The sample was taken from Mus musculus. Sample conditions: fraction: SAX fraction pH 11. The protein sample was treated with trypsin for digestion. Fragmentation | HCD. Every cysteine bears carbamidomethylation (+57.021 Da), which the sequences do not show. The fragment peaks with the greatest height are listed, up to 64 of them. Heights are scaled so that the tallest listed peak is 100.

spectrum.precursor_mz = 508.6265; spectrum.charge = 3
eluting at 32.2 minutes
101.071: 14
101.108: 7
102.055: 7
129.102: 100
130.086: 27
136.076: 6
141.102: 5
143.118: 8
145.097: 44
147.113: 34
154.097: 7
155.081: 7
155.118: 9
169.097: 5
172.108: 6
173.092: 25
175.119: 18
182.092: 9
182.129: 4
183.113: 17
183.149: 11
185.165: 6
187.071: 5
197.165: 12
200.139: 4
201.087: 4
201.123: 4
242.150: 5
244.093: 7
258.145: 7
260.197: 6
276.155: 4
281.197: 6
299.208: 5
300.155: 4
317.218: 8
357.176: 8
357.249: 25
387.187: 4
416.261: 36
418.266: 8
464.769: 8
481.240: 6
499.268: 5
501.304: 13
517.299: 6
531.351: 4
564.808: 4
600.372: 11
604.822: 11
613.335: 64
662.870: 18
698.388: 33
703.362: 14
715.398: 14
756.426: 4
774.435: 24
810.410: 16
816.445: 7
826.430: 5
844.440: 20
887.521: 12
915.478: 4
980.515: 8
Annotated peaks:
y1 +R: 175.119
y3 +LQ: 416.261
y7^2: 464.769
y9^2 +AE: 564.808
y10^2 +P: 613.335
y11^2 +V: 662.870
y12^2 +A: 698.388
b2 +KA: 200.139
b3 +V: 299.208
y10-NH3^2: 604.822
b2-H2O: 182.129
b2-NH3: 183.113
b3-H2O: 281.197
b3-H2O^2: 141.102
a1: 101.108
int. QID: 357.176
immonium Q: 101.071
immonium E: 102.055
Ranking:
1. KAVPAERQIDLQR (99%)
Error: -0.2 ppm
Share of listed intensity explained: 32%
Bond coverage: 7 of 12
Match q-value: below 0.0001
Organism: Mus musculus
Measured neutral mass: 1522.858 Da
Looks chimeric with: KINELTGIK, 2+, precursor 508.31. Ions: y1 147.113, y2 260.197, y3 317.218, y4 418.266, y5 531.351, b7 756.426, y7 774.435, y8 887.521